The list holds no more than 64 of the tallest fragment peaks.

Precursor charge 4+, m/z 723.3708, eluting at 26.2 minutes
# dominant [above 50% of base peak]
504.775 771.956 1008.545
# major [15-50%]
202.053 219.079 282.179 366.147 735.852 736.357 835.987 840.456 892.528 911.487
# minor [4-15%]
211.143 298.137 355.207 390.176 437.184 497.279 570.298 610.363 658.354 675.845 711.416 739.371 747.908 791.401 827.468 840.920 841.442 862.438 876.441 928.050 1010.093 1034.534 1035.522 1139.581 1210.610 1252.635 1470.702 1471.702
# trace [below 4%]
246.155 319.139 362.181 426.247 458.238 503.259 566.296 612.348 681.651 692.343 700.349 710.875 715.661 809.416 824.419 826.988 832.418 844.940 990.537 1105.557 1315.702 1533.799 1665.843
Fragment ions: y3 +HAK at 355.207; y4 +A at 426.247; y5 +A at 497.279; y6 +L at 610.363; y7 +T at 711.416; y8 +E at 840.456; y9 +A at 911.487; y10 +P at 1008.545; y10²⁺ at 504.775; y11 +M at 1139.581; y11²⁺ at 570.298; y12 +A at 1210.610; y14²⁺ +PL at 710.875; b2 +AM[Oxidation] at 219.079; b3 +F at 366.147; b4 +A at 437.184; b15 at 1470.702; b15²⁺ at 735.852; b17²⁺ +PL at 840.920; b18²⁺ +A at 876.441; y10-H2O at 990.537; PL internal at 211.143; APL internal at 282.179; PAE internal at 298.137; b15²⁺ 13C at 736.357; b15 13C at 1471.702
Peptide: AM[Oxidation]FASGVVDHPLTGAPLAMPAETLAAHAK
Confidence in the match: 0.99
PTMs: oxidation on M2 | Elemental formula: C128H204N34O38S2 | Calculated mass: 2889.4517 Da | Precursor error: +0.8 ppm | Explained intensity: 57% | Backbone bonds with an ion: 14 of 28 | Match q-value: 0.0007 | Protein: Beta-glucosidase (CCNA_01019, A0A0H3C8F1) | Location: 349-377 | Species: Caulobacter vibrioides | Neutral mass: 2889.454 Da | Order taken from the database: A1-M2, S5-A15, P16-L17, H27-K29

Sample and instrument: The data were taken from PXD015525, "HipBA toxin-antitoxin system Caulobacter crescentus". The sample analysed here came from Caulobacter vibrioides NA1000. Conditions of this sample: strain: NA1000; material: cells; genotype: wild type; time: exponential phase; medium: PYE; extract: SCX fraction, IMAC phosphopeptide enrichment. enzyme=trypsin. Spectra were acquired by HCD fragmentation; the instrument was Q Exactive.